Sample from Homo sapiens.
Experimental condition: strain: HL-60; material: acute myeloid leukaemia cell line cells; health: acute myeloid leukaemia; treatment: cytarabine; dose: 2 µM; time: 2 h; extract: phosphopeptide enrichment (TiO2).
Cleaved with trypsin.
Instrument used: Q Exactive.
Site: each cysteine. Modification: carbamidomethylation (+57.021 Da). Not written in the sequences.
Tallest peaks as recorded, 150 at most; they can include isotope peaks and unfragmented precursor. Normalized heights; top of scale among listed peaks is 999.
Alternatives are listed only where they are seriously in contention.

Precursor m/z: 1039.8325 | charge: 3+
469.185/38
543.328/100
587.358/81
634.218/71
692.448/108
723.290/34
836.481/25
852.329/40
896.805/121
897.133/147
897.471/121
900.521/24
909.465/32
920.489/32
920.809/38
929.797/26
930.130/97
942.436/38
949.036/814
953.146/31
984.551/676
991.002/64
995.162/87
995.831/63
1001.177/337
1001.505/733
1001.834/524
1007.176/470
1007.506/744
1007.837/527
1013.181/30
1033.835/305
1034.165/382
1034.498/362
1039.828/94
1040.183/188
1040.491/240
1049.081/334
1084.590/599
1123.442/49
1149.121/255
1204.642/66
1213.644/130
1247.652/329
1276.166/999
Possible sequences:
#1 EMAHGS[Phospho]QEAEAPGAVAGAAEVPREPPILPR (0.90)
Elemental formula: C130H210N39O46PS; Calculated monoisotopic mass: 3116.4750 Da; Share of listed intensity explained: 69%; Cleavages seen: 10 of 29; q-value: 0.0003; Protein: NudC domain-containing protein 3 (NUDCD3, Q8IVD9); Position in protein: 141-170; Organism: Homo sapiens; Observed mass: 3116.476 Da
Peak assignments: 469.19 = b4 | 587.36 = y10++ | 692.45 = y6 | 723.29 = b7-H3PO4 | 836.48 = y16++ | 852.33 = b8-H3PO4 | 900.52 = y18++ | 949.04 = y19++ | 984.55 = y20++ | 1007.18 = parent-H3PO4+++ | 1007.51 = parent-H3PO4+++ isotope | 1007.84 = parent-H3PO4+++ 2nd isotope | 1033.84 = parent-H2O+++ | 1034.17 = parent-H2O+++ isotope | 1034.50 = parent-H2O+++ 2nd isotope | 1039.83 = parent+++ | 1049.08 = y21++ | 1084.59 = y22++ | 1123.44 = b11-H3PO4 | 1149.12 = y23++ | 1204.64 = y24-NH3++ | 1247.65 = y25-H3PO4++ | 1276.17 = y26-H3PO4++